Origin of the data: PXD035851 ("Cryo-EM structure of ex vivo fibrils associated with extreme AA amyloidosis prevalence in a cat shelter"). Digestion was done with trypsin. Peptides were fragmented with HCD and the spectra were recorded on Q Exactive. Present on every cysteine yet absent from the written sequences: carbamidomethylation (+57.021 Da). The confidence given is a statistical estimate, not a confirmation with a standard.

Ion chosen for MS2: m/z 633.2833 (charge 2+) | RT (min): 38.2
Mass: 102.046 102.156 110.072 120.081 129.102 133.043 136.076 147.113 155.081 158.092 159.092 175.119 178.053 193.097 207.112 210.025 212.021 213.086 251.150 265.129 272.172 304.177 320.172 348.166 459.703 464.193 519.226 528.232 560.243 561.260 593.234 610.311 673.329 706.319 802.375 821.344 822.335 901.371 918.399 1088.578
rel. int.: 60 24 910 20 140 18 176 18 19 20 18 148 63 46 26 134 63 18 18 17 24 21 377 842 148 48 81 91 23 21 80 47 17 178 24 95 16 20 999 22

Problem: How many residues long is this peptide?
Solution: It has 10 residues.

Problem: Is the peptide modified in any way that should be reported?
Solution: Yes, it bears cyclisation to pyroglutamate on the N-terminus.

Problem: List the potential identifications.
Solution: [Gln->pyro-Glu]-QVHPDIECER
Confidence: 99%

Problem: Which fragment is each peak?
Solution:
- 175.12: y1
- 464.19: y3
- 593.23: y4
- 706.32: y5
- 821.34: y6
- 918.40: y7
- 459.70: y7++
- 528.23: y8++
- 348.17: b3
- 560.24: b5
- 673.33: b6
- 802.38: b7
- 158.09: y1-NH3
- 901.37: y7-NH3
- 519.23: y8-H2O++
- 193.10: b2-H2O
- 320.17: a3
- 213.09: internal PD
- 110.07: immonium H
- 133.04: immonium C(cam)

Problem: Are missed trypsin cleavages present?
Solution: The peptide contains none.